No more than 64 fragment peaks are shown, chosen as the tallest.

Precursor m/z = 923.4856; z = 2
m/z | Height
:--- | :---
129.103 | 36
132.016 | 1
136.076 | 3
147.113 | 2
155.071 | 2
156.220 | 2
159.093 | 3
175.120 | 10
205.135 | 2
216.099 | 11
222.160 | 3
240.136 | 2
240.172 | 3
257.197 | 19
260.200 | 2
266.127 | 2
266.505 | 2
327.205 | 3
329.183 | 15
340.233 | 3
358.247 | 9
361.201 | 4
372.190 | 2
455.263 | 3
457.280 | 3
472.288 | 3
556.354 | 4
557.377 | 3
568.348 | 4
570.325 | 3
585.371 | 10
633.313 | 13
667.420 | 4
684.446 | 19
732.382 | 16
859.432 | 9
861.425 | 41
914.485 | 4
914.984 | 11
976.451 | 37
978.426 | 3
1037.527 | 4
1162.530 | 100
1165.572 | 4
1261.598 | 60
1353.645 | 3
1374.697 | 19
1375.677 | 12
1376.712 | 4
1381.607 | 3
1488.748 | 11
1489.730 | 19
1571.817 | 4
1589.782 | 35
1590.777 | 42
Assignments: 175.120 y1+ | 361.201 y2+ | 633.313 y5+ | 732.382 y6+ | 861.425 y7+ | 976.451 y8+ | 1162.530 y9+ | 1261.598 y10+ | 1374.697 y11+ | 1488.748 y12+ | 1589.782 y13+ | 859.432 y14++ | 257.197 b2+ | 358.247 b3+ | 472.288 b4+ | 585.371 b5+ | 684.446 b6+ | 240.172 b2-NH3+ | 340.233 b3-H2O+ | 455.263 b4-NH3+ | 568.348 b5-NH3+ | 667.420 b6-NH3+ | 557.377 a5+ | 914.485 prec-H2O++ | 914.984 prec-NH3++ | 216.099 internal-TN | 327.205 internal-NLV | 329.183 internal-TNL | 372.190 internal-VSGQ | 457.280 internal-KTNL | 159.093 immonium W | 1590.777 y13+ 13C
Proposed peptides: {"KKTNLVWDEVSGQWR": "99%"}
Elemental formula: C83H128N24O24; Calculated monoisotopic mass: 1844.9533 Da; Precursor mass error: +1.8 ppm; Bonds covered: 12 of 14; Precursor neutral mass: 1844.957 Da; Residues the ladder does not order: S11-Q13

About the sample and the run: In terms of species, the sample is from Homo sapiens. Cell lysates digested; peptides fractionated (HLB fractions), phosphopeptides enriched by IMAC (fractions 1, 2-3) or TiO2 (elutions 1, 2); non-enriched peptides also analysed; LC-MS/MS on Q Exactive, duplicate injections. Experimental condition: material: cultured colon cancer cells; method: Q Exactive LC-MS/MS. Proteolysis: trypsin. Fragmentation type: HCD.